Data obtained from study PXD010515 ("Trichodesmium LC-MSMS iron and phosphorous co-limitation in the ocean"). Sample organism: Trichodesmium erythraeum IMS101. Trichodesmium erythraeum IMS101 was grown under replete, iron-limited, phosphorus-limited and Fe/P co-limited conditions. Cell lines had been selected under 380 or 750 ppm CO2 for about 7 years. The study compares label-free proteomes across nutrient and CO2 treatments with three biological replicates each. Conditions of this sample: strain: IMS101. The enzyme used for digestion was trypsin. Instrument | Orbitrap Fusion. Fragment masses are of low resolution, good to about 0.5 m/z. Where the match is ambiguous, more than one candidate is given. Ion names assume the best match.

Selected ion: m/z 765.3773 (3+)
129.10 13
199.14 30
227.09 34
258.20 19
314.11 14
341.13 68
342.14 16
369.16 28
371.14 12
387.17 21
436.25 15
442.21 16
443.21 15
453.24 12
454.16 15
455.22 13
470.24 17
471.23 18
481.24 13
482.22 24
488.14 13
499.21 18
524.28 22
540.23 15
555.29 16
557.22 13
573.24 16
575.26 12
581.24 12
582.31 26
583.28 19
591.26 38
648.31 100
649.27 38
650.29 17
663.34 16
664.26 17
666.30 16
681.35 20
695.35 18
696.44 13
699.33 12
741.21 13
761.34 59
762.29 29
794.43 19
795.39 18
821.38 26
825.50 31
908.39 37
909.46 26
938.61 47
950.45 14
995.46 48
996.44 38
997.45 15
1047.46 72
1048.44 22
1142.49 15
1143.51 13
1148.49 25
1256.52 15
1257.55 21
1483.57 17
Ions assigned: y1-H2O or b3^2+ = 129.10 | y2-H2O = 258.20 | b4-NH3 = 369.16 | y3-H2O = 387.17 | a5 = 471.23 | b5-H2O = 481.24 | b5-NH3 = 482.22 | b5 = 499.21 | y5-H2O = 573.24 | b6-NH3 = 581.24 | y5 = 591.26 | y6 = 648.31 | y6 isotope = 649.27 | b7-H2O = 681.35 | b7 = 699.33 | y7 = 761.34 | y7 isotope = 762.29 | b8-H2O = 794.43 | y8 = 908.39 | y9 = 995.46 | y9 isotope = 996.44 | y10 = 1142.49 | y10 isotope = 1143.51 | y11 = 1256.52
Proposed peptides:
  QGAELVTLPENFSFLGGEEEK, 99%
Modifications: none
Formula: C102H156N24O36
Error: -0.6 ppm
Share of listed intensity explained: 44%
Backbone bonds with an ion: 9 of 20
Species: Trichodesmium erythraeum
Neutral mass: 2293.110 Da
Order not shown by the fragments: Q1-L5, V6-T7, L8-E10, G17-K21